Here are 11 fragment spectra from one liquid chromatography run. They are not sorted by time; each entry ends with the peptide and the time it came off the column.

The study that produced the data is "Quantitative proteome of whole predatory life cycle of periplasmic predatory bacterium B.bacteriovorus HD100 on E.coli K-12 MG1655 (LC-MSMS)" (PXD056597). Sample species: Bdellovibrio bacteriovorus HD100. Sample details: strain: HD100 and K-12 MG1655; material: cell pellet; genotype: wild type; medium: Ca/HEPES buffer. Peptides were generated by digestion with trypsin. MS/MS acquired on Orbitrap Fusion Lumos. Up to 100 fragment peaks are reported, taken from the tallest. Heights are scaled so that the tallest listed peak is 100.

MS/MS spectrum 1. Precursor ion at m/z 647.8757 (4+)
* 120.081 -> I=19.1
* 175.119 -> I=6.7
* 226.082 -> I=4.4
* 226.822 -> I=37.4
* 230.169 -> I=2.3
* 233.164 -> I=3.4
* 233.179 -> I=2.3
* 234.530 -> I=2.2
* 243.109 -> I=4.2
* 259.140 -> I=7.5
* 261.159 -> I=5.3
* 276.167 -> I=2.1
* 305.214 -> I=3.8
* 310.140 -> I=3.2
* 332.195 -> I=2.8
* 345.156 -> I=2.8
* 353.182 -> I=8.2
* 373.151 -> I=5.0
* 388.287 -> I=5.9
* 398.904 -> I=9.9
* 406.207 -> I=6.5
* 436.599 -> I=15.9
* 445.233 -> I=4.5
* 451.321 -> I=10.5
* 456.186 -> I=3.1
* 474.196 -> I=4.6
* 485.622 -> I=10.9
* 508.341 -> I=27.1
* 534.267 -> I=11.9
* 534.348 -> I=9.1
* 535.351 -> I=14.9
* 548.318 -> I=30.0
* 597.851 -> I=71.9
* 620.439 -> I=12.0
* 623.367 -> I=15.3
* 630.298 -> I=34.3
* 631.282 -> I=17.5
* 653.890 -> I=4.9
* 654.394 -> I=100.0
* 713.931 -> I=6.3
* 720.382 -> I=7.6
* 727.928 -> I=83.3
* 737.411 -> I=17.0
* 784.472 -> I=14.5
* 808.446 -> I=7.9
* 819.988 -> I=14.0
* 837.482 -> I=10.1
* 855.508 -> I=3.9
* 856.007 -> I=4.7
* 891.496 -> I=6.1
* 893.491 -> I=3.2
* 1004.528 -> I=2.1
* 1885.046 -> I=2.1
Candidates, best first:
* [TMTpro]-ADDK[TMTpro]GVIFIAAAANDGK[TMTpro] | 0.99
Peak identities: 120.08 (imm F), 233.16 (int. IF-CO), 261.16 (int. IF), 305.21 (whole tag), 332.20 (int. FIA), 451.32 (y1), 508.34 (y2), 548.32 (b5²⁺), 597.85 (b6²⁺), 623.37 (y3), 654.39 (b7²⁺), 720.38 (y4-NH3), 727.93 (b8²⁺), 737.41 (y4), 784.47 (b9²⁺), 808.45 (y5), 819.99 (b10²⁺), 855.51 (b11²⁺), 856.01 (b11²⁺ 13C), 1004.53 (y8-NH3)
Eluted at 75.8 min

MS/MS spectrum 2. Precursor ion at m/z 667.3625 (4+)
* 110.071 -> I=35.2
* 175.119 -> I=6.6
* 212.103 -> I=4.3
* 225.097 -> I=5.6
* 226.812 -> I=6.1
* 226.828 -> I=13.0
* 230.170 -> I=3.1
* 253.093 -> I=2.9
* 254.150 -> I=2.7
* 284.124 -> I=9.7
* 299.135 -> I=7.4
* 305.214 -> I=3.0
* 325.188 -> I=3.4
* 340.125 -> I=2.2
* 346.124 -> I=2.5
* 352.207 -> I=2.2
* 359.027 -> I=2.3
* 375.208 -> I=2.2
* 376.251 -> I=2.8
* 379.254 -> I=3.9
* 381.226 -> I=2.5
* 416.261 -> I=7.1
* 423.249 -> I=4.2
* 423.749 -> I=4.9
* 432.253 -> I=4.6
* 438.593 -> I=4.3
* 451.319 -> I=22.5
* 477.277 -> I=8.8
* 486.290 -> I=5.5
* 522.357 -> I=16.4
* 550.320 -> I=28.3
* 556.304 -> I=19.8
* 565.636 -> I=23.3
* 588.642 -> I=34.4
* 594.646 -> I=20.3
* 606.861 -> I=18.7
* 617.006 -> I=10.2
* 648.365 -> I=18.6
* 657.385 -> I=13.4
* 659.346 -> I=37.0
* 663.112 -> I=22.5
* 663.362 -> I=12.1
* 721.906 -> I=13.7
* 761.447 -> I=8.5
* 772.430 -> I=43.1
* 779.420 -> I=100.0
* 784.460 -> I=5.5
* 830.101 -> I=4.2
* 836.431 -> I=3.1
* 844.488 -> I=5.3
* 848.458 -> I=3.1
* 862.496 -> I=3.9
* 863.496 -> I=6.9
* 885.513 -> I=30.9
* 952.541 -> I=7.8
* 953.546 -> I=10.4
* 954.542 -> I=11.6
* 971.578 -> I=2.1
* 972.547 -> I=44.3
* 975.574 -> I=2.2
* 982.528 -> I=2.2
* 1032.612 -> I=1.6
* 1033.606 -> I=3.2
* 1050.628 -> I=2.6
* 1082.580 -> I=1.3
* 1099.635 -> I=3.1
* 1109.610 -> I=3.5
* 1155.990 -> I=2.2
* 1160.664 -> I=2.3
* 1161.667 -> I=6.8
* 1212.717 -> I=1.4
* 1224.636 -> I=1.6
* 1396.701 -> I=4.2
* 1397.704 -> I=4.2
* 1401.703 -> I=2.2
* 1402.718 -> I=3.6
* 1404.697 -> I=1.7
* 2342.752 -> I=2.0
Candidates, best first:
* [TMTpro]-RPNLWQITEDHSLINEQLR | 0.99
Peak identities: 110.07 (imm H), 175.12 (y1), 212.10 (int. PN), 225.10 (int. HS), 253.09 (int. DH), 305.21 (whole tag), 325.19 (int. PNL), 340.13 (int. DHS), 346.12 (int. TED), 416.26 (y3), 486.29 (b5²⁺), 550.32 (b6²⁺), 565.64 (b11³⁺), 594.65 (b12³⁺), 606.86 (b7²⁺), 657.39 (b8²⁺), 659.35 (y5), 663.11 (precursor-NH3⁴⁺), 663.36 (precursor-NH3⁴⁺ 13C), 721.91 (b9²⁺), 772.43 (y6), 779.42 (b10²⁺), 885.51 (y7), 954.54 (b5-NH3), 971.58 (b5), 972.55 (y8), 1099.64 (b6), 1109.61 (y9), 1212.72 (b7), 1224.64 (y10)
Likely also present: [TMTpro]-AGSGALTLGQPNSPGVPADFAK[TMTpro], charge 4, m/z 666.62; its peaks: 451.32 (y1), 522.36 (y2), 648.37 (b5), 761.45 (b6), 862.50 (b7), 952.54 (y6), 975.57 (b8), 1160.66 (b10)
Eluted at 73.6 min

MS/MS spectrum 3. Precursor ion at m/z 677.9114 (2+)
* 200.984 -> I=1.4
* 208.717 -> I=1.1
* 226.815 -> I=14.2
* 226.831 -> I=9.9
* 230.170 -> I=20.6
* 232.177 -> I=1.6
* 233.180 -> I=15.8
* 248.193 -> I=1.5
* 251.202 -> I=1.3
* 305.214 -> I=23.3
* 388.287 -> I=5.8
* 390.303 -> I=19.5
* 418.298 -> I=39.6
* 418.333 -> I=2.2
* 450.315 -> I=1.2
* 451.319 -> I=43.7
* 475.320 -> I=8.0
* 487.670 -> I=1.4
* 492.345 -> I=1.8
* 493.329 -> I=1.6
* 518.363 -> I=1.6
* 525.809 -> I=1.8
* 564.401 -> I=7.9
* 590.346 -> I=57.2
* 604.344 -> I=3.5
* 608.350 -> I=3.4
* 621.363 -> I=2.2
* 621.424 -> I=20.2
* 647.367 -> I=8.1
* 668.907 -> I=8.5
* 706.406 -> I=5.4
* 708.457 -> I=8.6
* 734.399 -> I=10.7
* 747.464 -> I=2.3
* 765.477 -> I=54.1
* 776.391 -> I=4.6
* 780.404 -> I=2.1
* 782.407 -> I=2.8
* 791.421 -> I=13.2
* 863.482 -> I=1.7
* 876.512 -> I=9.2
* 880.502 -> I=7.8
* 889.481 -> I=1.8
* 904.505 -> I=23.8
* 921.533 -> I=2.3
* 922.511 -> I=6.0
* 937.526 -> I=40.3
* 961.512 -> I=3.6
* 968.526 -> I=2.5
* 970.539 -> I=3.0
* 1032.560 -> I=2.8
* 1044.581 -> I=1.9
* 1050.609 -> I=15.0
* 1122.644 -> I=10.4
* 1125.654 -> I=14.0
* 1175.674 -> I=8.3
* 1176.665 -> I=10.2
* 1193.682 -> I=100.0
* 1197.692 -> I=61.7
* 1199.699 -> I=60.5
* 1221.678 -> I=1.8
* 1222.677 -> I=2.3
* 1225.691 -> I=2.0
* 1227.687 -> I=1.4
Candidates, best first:
* [TMTpro]-LGDGSGLK[TMTpro] | 0.99
Peak identities: 305.21 (whole tag), 390.30 (a1), 418.30 (b1), 451.32 (y1), 475.32 (b2), 564.40 (y2), 590.35 (b3), 621.42 (y3), 647.37 (b4), 668.91 (precursor-H2O²⁺), 706.41 (a5), 708.46 (y4), 734.40 (b5), 747.46 (y5-H2O), 765.48 (y5), 791.42 (b6), 863.48 (y6-NH3), 876.51 (a7), 880.50 (y6), 904.51 (b7), 937.53 (y7)
Eluted at 55.0 min

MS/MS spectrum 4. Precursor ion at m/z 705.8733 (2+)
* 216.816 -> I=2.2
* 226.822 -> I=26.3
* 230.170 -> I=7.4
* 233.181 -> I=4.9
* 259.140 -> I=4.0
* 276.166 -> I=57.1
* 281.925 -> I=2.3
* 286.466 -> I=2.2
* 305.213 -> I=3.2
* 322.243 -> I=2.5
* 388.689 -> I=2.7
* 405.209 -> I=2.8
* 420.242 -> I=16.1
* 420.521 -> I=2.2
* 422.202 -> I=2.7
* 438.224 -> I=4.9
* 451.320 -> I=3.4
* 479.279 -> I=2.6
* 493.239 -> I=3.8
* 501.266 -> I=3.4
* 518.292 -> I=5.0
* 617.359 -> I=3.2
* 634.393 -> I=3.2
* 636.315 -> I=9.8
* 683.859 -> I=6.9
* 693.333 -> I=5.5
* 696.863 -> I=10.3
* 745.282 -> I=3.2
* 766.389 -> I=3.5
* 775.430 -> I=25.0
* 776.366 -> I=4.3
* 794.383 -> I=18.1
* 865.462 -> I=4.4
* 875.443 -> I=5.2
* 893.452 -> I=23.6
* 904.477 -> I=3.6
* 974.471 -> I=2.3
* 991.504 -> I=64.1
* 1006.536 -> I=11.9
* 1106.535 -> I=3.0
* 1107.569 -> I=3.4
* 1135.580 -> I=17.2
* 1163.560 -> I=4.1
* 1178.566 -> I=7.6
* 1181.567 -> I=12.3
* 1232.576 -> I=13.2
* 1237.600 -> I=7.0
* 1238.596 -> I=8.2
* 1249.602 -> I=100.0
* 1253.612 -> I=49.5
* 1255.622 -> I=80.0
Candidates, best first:
* [TMTpro]-DSEGTVLETR | 0.99
Peak identities: 259.14 (y2-NH3), 276.17 (y2), 305.21 (whole tag), 405.21 (y3), 420.24 (b1), 479.28 (a2), 501.27 (y4-NH3), 518.29 (y4), 617.36 (y5), 636.32 (b3), 693.33 (b4), 696.86 (precursor-H2O²⁺), 766.39 (a5), 775.43 (y7), 794.38 (b5), 865.46 (a6), 875.44 (b6-H2O), 893.45 (b6), 904.48 (y8), 974.47 (y9-NH3), 991.50 (y9), 1006.54 (b7), 1135.58 (b8)
Eluted at 42.6 min

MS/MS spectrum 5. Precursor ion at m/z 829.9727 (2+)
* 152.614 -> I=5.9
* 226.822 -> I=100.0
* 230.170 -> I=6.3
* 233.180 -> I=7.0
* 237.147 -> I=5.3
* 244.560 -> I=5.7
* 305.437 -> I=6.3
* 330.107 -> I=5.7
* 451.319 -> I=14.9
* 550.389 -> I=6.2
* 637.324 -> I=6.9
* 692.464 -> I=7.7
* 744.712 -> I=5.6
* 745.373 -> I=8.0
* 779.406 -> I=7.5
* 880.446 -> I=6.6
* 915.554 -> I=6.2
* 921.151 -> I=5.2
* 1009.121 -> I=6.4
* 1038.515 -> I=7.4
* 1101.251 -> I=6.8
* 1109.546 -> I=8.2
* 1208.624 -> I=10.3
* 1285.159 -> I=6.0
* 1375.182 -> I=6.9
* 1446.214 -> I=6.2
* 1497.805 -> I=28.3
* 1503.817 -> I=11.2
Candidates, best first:
* [TMTpro]-GMGSAATSAAVK[TMTpro] | 0.99
Peak identities: 451.32 (y1), 550.39 (y2), 637.32 (b4), 692.46 (y4), 779.41 (b6), 880.45 (b7), 1038.52 (b9), 1109.55 (b10), 1208.62 (b11)
Eluted at 48.6 min

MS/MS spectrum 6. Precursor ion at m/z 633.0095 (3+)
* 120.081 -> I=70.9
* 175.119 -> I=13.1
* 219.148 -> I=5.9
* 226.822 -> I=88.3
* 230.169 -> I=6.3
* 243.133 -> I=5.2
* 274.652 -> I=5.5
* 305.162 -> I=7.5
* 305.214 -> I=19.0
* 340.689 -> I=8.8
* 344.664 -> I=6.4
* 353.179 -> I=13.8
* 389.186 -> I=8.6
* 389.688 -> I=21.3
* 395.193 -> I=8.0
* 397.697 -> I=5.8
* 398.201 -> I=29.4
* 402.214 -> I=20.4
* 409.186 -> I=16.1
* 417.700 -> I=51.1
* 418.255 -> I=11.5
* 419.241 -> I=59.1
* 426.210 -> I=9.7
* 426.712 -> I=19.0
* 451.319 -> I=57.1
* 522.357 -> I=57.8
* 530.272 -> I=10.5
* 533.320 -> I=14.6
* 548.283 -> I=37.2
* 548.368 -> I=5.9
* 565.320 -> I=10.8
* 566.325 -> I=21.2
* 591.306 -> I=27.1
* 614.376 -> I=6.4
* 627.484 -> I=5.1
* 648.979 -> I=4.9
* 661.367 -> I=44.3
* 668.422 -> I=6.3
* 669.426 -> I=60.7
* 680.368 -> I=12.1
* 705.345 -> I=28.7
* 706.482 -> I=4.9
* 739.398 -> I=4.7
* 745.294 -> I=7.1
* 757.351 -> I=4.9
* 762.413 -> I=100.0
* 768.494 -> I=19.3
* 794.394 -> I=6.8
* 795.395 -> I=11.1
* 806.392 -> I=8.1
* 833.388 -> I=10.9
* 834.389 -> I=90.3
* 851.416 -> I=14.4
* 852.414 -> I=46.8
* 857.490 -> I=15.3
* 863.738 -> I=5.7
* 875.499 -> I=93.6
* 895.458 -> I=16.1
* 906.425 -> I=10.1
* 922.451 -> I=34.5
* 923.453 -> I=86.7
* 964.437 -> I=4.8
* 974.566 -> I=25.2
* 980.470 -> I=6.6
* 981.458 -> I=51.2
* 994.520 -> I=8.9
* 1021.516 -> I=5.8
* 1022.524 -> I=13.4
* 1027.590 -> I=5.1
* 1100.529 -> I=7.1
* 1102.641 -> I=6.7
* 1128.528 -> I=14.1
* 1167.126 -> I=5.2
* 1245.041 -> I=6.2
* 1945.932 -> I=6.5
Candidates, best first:
* [TMTpro]-NFNDGAVLTIEPFR | 0.99
Peak identities: 120.08 (imm F), 175.12 (y1), 243.13 (int. IE), 305.16 (y2-NH3), 305.21 (whole tag), 402.21 (y3-NH3), 419.24 (y3), 530.27 (y4-H2O), 548.28 (y4), 566.33 (b2), 661.37 (y5), 680.37 (b3), 762.41 (y6), 795.40 (b4), 852.41 (b5), 857.49 (y7-H2O), 875.50 (y7), 895.46 (a6), 906.43 (b6-NH3), 923.45 (b6), 974.57 (y8), 1022.52 (b7), 1027.59 (y9-H2O)
Eluted at 82.8 min

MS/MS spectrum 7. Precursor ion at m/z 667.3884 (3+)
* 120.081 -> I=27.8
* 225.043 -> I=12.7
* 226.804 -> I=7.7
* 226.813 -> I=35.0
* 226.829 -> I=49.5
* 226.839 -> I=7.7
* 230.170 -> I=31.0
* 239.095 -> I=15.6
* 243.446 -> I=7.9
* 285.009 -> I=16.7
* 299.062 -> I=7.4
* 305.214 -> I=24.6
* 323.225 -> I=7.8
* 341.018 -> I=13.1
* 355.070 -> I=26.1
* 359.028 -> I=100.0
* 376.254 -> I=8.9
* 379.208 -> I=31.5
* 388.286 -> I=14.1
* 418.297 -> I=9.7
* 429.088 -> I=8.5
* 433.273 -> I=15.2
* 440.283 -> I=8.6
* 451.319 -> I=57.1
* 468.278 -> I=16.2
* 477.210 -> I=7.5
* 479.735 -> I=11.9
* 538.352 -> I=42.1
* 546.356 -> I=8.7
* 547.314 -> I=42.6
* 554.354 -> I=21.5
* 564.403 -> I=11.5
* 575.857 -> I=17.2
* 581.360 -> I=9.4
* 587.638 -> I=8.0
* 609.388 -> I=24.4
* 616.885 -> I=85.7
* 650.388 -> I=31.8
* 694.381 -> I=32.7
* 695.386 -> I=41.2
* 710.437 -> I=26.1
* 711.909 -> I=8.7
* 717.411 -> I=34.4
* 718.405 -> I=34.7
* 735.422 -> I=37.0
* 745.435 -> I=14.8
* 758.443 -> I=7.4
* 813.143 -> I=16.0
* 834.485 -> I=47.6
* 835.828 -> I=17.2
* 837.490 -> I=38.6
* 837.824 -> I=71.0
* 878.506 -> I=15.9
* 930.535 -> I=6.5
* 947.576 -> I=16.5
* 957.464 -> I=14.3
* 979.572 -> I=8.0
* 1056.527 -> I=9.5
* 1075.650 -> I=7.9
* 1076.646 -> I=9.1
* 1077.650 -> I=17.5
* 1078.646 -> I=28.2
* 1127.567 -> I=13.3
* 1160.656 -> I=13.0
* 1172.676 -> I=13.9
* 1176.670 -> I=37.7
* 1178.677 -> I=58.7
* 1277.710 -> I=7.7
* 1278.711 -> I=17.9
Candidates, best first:
* [TMTpro]-ITDTVIGTGQTASK[TMTpro] | 0.99
Peak identities: 305.21 (whole tag), 418.30 (b1), 451.32 (y1), 538.35 (y2), 609.39 (y3), 710.44 (y4), 717.41 (b4-H2O), 735.42 (b4), 834.49 (b5), 947.58 (b6)
Eluted at 62.1 min

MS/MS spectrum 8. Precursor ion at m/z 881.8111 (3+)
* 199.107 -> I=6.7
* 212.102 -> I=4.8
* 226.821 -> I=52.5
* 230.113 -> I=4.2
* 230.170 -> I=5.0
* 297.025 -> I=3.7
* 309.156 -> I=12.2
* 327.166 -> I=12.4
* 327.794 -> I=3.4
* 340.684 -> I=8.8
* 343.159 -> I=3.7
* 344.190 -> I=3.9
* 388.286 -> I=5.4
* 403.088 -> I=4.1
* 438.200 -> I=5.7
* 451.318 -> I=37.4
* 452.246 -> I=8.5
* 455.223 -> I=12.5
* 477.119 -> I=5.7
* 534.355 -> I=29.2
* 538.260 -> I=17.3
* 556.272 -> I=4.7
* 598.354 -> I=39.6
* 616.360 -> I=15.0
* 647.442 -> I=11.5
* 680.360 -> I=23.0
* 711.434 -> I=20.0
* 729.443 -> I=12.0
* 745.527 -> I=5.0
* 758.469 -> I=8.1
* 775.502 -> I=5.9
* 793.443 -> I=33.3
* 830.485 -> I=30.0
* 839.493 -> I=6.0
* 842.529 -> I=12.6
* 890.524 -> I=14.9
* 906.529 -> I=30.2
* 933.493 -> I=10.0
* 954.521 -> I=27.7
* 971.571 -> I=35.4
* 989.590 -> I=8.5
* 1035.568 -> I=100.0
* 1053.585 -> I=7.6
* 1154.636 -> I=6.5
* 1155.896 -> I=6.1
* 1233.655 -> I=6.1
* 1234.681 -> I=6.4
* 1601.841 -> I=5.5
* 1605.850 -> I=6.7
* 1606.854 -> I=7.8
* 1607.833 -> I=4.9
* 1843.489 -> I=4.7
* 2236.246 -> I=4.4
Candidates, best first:
* [TMTpro]-M[Oxidation]LDILEPTQQTVDQLM[Oxidation]K[TMTpro] | 0.99
Peak identities: 199.11 (int. PT), 212.10 (int. TQ-H2O), 230.11 (int. TQ), 309.16 (int. PTQ-H2O), 327.17 (int. PTQ), 343.16 (int. VDQ), 451.32 (y1), 452.25 (b1), 455.22 (int. PTQQ), 534.36 (y2-CH4SO), 556.27 (int. PTQQT), 598.35 (y2), 616.36 (b3-CH4SO), 647.44 (y3-CH4SO), 680.36 (b3), 711.43 (y3), 729.44 (b4-CH4SO), 775.50 (y4-CH4SO), 793.44 (b4), 839.49 (y4), 842.53 (b5-CH4SO), 890.52 (y5-CH4SO), 906.53 (b5), 954.52 (y5), 971.57 (b6-CH4SO), 989.59 (y6-CH4SO), 1035.57 (b6), 1053.59 (y6), 1154.64 (y7), 1233.66 (b8)
Eluted at 81.4 min

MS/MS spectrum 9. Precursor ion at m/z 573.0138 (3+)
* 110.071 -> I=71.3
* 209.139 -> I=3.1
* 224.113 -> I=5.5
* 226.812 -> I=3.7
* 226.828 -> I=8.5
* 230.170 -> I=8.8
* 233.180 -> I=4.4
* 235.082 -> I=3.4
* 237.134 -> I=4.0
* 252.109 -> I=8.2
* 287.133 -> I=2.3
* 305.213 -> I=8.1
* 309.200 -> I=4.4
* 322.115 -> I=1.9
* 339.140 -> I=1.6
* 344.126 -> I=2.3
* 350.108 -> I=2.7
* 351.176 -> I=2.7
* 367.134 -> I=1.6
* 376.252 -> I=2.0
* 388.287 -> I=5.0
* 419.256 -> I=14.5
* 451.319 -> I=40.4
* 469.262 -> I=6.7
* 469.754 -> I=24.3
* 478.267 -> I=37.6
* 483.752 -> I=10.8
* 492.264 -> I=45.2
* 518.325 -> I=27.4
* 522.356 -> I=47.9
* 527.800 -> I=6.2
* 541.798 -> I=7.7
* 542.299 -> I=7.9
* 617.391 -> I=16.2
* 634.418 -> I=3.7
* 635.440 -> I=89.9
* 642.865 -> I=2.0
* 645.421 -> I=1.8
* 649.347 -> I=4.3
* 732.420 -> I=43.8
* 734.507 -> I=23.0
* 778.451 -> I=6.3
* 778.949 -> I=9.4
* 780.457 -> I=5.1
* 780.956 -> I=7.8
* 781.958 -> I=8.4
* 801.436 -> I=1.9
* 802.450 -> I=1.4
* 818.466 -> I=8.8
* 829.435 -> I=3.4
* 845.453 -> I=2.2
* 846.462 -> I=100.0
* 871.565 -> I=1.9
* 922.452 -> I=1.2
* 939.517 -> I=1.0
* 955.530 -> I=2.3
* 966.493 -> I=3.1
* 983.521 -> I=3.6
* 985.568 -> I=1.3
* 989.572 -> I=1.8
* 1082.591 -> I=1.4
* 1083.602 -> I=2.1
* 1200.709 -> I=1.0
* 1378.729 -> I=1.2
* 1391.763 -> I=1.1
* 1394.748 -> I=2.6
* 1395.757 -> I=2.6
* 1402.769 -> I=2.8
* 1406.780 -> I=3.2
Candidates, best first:
* [TMTpro]-NVVDNHVLAK[TMTpro] | 0.99
Peak identities: 110.07 (imm H), 209.14 (int. HV-CO), 224.11 (int. NH-CO), 237.13 (int. HV), 252.11 (int. NH), 305.21 (whole tag), 351.18 (int. NHV), 367.13 (int. DNH), 419.26 (b1), 451.32 (y1), 483.75 (b6-NH3²⁺), 492.26 (b6²⁺), 518.33 (b2), 522.36 (y2), 541.80 (b7²⁺), 542.30 (b7²⁺ 13C), 617.39 (b3), 635.44 (y3), 732.42 (b4), 734.51 (y4), 818.47 (a5), 829.44 (b5-NH3), 846.46 (b5), 871.57 (y5), 955.53 (a6), 966.49 (b6-NH3), 983.52 (b6), 1082.59 (b7), 1083.60 (y7-NH3)
Eluted at 52.2 min

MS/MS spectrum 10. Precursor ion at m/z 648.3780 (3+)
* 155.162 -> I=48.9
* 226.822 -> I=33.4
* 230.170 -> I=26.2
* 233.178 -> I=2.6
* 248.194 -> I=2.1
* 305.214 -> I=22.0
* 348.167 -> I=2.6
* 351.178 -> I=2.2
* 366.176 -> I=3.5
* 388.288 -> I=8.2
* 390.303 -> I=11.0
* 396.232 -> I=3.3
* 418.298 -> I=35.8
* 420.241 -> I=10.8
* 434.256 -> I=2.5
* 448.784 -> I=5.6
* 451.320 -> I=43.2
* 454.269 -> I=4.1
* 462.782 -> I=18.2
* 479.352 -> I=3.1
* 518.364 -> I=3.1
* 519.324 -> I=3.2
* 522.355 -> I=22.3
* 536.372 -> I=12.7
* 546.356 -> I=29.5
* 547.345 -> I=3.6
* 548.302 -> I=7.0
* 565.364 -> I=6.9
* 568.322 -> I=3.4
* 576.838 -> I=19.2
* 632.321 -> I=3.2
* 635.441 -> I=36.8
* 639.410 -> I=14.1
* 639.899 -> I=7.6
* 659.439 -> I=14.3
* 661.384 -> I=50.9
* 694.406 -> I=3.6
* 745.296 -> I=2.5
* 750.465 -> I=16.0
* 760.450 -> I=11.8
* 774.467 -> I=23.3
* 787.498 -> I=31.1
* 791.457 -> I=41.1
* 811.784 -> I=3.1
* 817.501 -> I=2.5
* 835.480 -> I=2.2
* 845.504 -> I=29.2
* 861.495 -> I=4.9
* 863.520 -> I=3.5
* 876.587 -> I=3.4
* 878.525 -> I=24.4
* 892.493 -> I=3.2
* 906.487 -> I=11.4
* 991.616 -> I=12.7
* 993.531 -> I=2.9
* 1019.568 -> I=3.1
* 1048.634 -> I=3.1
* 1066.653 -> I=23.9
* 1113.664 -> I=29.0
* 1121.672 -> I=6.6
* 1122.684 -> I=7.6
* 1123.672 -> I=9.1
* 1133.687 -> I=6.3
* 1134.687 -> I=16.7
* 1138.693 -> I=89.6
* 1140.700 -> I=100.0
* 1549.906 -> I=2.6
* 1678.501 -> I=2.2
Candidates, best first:
* [TMTpro]-LQLQHLDPENK[TMTpro] | 0.99
Peak identities: 305.21 (whole tag), 366.18 (int. HLD), 390.30 (a1), 396.23 (y4²⁺), 418.30 (b1), 451.32 (y1), 454.27 (b5-NH3²⁺), 462.78 (b5²⁺), 518.36 (a2), 519.32 (b6²⁺), 546.36 (b2), 565.36 (y2), 568.32 (b7-NH3²⁺), 576.84 (b7²⁺), 659.44 (b3), 694.41 (y3), 787.50 (b4), 791.46 (y4), 906.49 (y5), 1019.57 (y6)
Eluted at 61.7 min

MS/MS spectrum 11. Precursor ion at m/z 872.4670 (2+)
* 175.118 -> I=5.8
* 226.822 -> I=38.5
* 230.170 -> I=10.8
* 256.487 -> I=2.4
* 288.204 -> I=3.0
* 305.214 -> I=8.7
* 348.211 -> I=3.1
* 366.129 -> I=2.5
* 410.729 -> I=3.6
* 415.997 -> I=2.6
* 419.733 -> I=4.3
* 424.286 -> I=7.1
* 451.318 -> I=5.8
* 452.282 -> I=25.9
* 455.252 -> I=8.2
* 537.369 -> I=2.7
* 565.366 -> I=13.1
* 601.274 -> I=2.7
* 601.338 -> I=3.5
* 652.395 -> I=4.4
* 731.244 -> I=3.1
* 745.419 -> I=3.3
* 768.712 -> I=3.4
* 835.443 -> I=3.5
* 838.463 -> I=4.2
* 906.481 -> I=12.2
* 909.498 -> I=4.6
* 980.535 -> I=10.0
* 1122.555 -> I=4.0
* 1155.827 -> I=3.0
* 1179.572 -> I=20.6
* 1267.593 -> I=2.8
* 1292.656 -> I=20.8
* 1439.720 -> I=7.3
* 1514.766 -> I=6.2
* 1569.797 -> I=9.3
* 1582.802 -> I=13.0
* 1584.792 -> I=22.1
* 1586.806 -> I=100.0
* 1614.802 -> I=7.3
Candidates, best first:
* [TMTpro]-FIGSEAAYAQNIR | 0.99
Peak identities: 175.12 (y1), 288.20 (y2), 305.21 (whole tag), 424.29 (a1), 452.28 (b1), 537.37 (a2), 565.37 (b2), 601.34 (y5), 835.44 (y7), 838.46 (b5), 906.48 (y8), 909.50 (b6), 980.54 (b7), 1122.56 (y10), 1179.57 (y11), 1292.66 (y12), 1439.72 (b11-NH3), 1569.80 (b12)
Eluted at 66.2 min